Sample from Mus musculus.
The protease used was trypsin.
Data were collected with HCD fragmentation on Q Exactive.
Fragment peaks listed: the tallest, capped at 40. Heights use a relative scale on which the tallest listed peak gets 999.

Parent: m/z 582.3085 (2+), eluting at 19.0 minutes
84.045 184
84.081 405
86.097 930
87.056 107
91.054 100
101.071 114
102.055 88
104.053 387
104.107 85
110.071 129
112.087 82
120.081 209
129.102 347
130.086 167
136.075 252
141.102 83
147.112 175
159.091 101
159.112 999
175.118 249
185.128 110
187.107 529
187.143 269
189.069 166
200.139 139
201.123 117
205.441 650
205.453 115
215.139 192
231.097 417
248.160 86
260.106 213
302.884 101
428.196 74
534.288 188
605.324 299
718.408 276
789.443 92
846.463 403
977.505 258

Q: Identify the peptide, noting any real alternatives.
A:
- SVMGALASQATK (secure, 99%)

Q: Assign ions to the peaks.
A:
84.05: immonium Q-NH3
84.08: immonium K-NH3
86.10: immonium L/I
101.07: immonium Q
104.05: immonium M
129.10: y1-H2O
130.09: y1-NH3
147.11: y1
159.11: a2
185.13: int. AL
187.11: b2
189.07: int. MG
248.16: y2
260.11: int. MGA
428.20: b5-H2O
534.29: y5
605.32: y6
718.41: y7
789.44: y8
846.46: y9
977.51: y10

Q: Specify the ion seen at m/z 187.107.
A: Assignment for m/z 187.107: b2, i.e. the first 2 residues (SV), charge 1+.

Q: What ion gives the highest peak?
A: m/z 159.112 is identified as a2, representing the first 2 residues (SV), charge 1+, minus CO.

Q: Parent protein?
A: 26S proteasome non-ATPase regulatory subunit 4 (Psmd4, O35226), residues 353 to 364.

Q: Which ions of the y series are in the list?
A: y1, y2, y5, y6, y7, y8, y9 and y10.